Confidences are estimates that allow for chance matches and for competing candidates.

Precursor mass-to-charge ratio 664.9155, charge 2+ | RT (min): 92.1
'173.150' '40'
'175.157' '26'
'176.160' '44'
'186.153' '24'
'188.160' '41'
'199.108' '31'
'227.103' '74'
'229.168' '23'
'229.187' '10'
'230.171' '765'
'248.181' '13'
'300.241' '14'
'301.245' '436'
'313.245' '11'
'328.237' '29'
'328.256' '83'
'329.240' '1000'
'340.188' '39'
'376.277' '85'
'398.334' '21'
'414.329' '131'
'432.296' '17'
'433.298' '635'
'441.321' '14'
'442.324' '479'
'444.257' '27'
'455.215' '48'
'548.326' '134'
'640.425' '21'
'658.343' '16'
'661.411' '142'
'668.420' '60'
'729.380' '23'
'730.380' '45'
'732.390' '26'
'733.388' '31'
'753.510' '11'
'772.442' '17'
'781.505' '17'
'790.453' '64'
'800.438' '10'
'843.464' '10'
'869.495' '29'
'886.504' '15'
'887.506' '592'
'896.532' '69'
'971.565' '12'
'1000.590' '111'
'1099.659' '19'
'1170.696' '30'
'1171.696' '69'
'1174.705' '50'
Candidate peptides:
  (tmt)-VLPPSTEK(tmt) (confidence 90%)
Modified residues: a TMT 6/10/11-plex tag on the N-terminus and a TMT 6/10/11-plex tag on K8; Error: +3.6 ppm; Share of listed intensity explained: 65%; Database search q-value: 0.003; Measured neutral mass: 1327.816 Da
Identified fragments:
230.171  cleaved tag
301.245  a1
329.240  b1
376.277  y1
414.329  a2
442.324  b2
444.257  y6 2+
772.442  y5-H2O
790.453  y5
869.495  y6-H2O
887.506  y6
1000.590  y7

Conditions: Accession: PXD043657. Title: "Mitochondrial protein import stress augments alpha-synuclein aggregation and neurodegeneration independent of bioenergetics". In terms of species, the sample is from Mus musculus. Sample conditions: material: spinal cord, Triton X-100 insoluble fraction; extract: 0.5% Triton X-100 insoluble fraction. The sample was digested using trypsin. Recorded on Orbitrap Fusion Lumos.